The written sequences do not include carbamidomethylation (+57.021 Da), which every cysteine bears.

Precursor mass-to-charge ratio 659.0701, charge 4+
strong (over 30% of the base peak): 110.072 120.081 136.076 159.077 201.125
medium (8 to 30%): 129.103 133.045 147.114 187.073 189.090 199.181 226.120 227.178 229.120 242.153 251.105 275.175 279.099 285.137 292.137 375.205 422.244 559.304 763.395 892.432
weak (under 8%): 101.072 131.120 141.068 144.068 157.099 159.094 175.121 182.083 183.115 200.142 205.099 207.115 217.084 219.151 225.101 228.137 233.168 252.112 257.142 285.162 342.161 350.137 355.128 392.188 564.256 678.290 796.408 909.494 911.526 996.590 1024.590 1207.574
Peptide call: DAYDLLQQDLNHSEVEGFHFGAK
Assignment confidence: 90%
Alternatives: none
PTMs: none
Precursor mass error: +12.1 ppm
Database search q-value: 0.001
Stretches of unproven order: D1-A2, D4-H12, S13-V15, G17-F18, G21-A22
Assignments:
Y immonium 136.076
H immonium 110.072
y2-NH3+ 201.125
a2+ 159.077
F immonium 120.081
internal-YD 279.099
b2+ 187.073
internal-DL 229.120
y4+ 422.244
y1-H2O+ 129.103
internal-LL-CO 199.181
y3+ 275.175
y5+ 559.304
internal-LQ 242.153
y8+ 892.432
internal-YD-CO 251.105
y1+ 147.114
internal-SE-CO 189.090
internal-FH 285.137
y7+ 763.395
internal-LL 227.178
internal-LN 228.137
Q immonium 101.072
internal-SE 217.084
internal-NH 252.112
y11+ 1207.574
internal-GF 205.099
internal-FH-CO 257.142
internal-GFH 342.161
internal-YDL 392.188
internal-HS 225.101
y2-H2O+ 200.142
b3+ 350.137

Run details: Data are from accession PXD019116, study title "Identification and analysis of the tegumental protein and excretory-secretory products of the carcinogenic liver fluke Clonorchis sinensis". The study's record names Rattus norvegicus and Clonorchis sinensis. Proteolytic enzyme: trypsin. Acquisition instrument: LTQ Orbitrap Elite.